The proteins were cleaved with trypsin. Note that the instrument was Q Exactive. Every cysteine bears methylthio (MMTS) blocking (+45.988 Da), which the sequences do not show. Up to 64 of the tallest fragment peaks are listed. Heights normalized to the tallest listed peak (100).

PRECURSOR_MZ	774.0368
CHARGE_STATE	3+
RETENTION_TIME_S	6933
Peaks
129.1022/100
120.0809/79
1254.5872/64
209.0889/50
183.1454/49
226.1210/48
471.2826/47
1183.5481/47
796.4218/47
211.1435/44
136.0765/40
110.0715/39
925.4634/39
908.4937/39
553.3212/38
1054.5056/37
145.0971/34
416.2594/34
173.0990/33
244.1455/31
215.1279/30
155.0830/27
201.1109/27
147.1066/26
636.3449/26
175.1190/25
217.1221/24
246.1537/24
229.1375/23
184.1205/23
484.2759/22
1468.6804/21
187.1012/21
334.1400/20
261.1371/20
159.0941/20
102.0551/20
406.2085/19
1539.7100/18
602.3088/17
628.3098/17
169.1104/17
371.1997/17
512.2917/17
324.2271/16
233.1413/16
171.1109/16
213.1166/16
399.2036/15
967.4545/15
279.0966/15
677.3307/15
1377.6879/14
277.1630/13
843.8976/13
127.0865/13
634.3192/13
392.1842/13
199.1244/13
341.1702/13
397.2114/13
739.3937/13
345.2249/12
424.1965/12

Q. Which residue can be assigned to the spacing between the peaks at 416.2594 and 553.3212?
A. A gap of 137.0618 fits histidine (H), residue mass 137.0589.

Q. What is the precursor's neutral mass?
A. 2319.089 Da, where the mass equals 3 times (m/z − 1.00728).

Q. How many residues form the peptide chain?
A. It has 20 residues.

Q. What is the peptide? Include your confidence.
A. NKYDLFADVAEEEGWHAVAR - 99%

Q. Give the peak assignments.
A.
120.0809	imm. F
1254.5872	y11
226.1210	b2-17
1183.5481	y10
796.4218	y7
136.0765	imm. Y
110.0715	imm. H
925.4634	y8
553.3212	y5
1054.5056	y9
416.2594	y4
175.1190	y1
246.1537	y2
1468.6804	y13
334.1400	int(FAD)
159.0941	imm. W
102.0551	imm. E
406.2085	b3
1539.7100	y14
171.1109	int(VA)
967.4545	b8
279.0966	int(YD)
677.3307	y12^2
277.1630	y5^2
843.8976	y15^2
634.3192	b5
392.1842	int(YDL)
739.3937	y6
345.2249	y3

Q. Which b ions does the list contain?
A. b3, b5 and b8.

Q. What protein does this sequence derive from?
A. Desulfoferrodoxin FeS4 iron-binding domain-containing protein (E0Z27_01105, A0A5T0IDE0), residues 57 to 76 (other genes whose proteins hold it: 10).

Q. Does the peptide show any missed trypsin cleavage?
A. 1 left uncut: after K2.

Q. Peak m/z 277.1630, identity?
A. Peak at m/z 277.1630, assigned y5^2: the last 5 residues (HAVAR), charge 2+.